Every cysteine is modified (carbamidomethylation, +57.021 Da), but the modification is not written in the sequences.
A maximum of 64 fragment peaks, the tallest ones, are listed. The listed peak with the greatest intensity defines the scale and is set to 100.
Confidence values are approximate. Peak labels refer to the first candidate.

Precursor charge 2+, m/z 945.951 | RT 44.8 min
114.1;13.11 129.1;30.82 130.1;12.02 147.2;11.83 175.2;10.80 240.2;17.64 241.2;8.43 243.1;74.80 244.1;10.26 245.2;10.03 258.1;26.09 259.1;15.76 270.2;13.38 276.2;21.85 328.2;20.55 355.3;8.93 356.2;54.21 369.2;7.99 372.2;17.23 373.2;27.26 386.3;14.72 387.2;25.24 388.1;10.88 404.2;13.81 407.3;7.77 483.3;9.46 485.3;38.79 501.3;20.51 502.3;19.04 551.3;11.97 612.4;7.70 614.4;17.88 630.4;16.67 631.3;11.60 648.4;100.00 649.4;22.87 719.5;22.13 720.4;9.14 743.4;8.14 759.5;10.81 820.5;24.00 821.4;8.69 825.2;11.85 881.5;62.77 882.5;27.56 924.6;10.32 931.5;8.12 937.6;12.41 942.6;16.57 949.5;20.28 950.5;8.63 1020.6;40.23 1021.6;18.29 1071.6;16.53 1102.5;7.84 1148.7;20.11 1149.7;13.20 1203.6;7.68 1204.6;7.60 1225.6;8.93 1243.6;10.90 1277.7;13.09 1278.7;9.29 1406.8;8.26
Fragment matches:
  147.2 y_1+ +K
  276.2 y_2+ +E
  404.2 y_3+ +Q
  551.3 y_4+ +F
  648.4 y_5+ +P
  719.5 y_6+ +A
  820.5 y_7+ +T
  949.5 y_8+ +E
  1020.6 y_9+ +A
  1148.7 y_10+ +K
  1277.7 y_11+ +E
  1406.8 y_12+ +E
  825.2 y_14++ +LE
  114.1 b_1+ +[+42.0106]-A
  243.1 b_2+ +E
  356.2 b_3+ +L
  485.3 b_4+ +E
  614.4 b_5+ +E
  743.4 b_6+ +E
  942.6 b_8+ +KA
  1071.6 b_9+ +E
  1243.6 b_11+ +TA
  129.1 y_1-H2O+
  258.1 y_2-H2O+
  386.3 y_3-H2O+
  387.2 y_3-NH3+
  931.5 y_8-H2O+
  924.6 b_8-H2O+
  1225.6 b_11-H2O+
  328.2 a_3+
  630.4 y_5-H2O+ or y_11-H2O++
  649.4 y_5+ 13C
  720.4 y_6+ 13C
  821.4 y_7+ 13C
  950.5 y_8+ 13C
  1021.6 y_9+ 13C
  1149.7 y_10+ 13C
  1278.7 y_11+ 13C
Peptide: [+42.0106]-AELEEEKAETAPFQEK [0.99]
Mods: acetylation on the N-terminus
Elemental formula: C82H127N19O32
Theoretical neutral mass: 1889.8895 Da
Matched intensity: 68%
Backbone bonds with an ion: 15 of 15
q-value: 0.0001
Source protein: PA domain-containing protein (A0A913YR96)
Protein positions: 2-17
Protein's organism: Exaiptasia diaphana

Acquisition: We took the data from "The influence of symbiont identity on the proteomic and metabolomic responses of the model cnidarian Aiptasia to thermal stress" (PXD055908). In terms of species, the sample is from Exaiptasia diaphana. Conditions of this sample: material: host tissue fraction (symbionts removed). The peptides come from proteins digested with trypsin. Acquisition: HCD on Orbitrap Fusion Lumos. Low-resolution MS/MS; allow 0.5 m/z on fragment masses.